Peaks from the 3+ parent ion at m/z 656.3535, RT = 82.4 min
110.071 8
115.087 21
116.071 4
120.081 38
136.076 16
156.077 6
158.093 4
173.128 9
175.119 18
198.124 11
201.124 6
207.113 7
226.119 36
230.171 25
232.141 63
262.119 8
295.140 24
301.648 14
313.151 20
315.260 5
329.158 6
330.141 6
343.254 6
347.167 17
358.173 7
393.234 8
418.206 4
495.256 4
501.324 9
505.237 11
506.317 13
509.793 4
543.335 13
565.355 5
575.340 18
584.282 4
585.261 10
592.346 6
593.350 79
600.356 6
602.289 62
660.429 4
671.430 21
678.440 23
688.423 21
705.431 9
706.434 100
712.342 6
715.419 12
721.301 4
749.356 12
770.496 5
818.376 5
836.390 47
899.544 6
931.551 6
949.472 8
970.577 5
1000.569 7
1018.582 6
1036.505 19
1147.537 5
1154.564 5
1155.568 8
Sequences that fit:
1) (+229.16)-YLSIPQSISFPSAN(+0.98)GR	99%
Modified residues: a TMT 6/10/11-plex tag on the N-terminus and deamidation on N14
Molecular formula: C86[13C]4H140N21[15N]O27
Monoisotopic mass: 1966.0363 Da
Matched intensity: 80%
Observed mass: 1966.039 Da
Assigned peaks: 175.119 -> y1 +R; 232.141 -> y2 +G; 347.167 -> y3 +N(+0.98); 418.206 -> y4 +A; 505.237 -> y5 +S; 602.289 -> y6 +P; 301.648 -> y6²⁺; 749.356 -> y7 +F; 836.390 -> y8 +S; 949.472 -> y9 +I; 1036.505 -> y10 +S; 393.234 -> b1 +(+229.16)-Y; 506.317 -> b2 +L; 593.350 -> b3 +S; 706.434 -> b4 +I; 931.551 -> b6 +PQ; 1018.582 -> b7 +S; 158.093 -> y1-NH3; 329.158 -> y3-H2O; 330.141 -> y3-NH3; 584.282 -> y6-H2O; 585.261 -> y6-NH3; 818.376 -> y8-H2O; 1147.537 -> y11-NH3; 575.340 -> b3-H2O; 688.423 -> b4-H2O; 1000.569 -> b7-H2O; 565.355 -> a3; 678.440 -> a4; 173.128 -> internal LS-CO; 198.124 -> internal PQ-CO; 201.124 -> internal LS; 226.119 -> internal PQ; 295.140 -> internal PQS-H2O; 313.151 -> internal PQS; 120.081 -> imm F; 136.076 -> imm Y; 230.171 -> cleaved tag

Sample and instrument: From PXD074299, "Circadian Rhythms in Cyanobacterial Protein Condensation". The sample originates from Synechococcus elongatus PCC 7942 = FACHB-805. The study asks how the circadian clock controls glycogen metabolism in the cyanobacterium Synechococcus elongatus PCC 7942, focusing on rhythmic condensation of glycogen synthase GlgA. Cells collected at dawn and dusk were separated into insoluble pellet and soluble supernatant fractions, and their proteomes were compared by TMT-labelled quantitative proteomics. Recorded for this sample: strain: PCC 7942; time: dawn; extract: soluble supernatant fraction. Digest: trypsin. Spectra were recorded on Orbitrap Fusion Lumos using HCD fragmentation.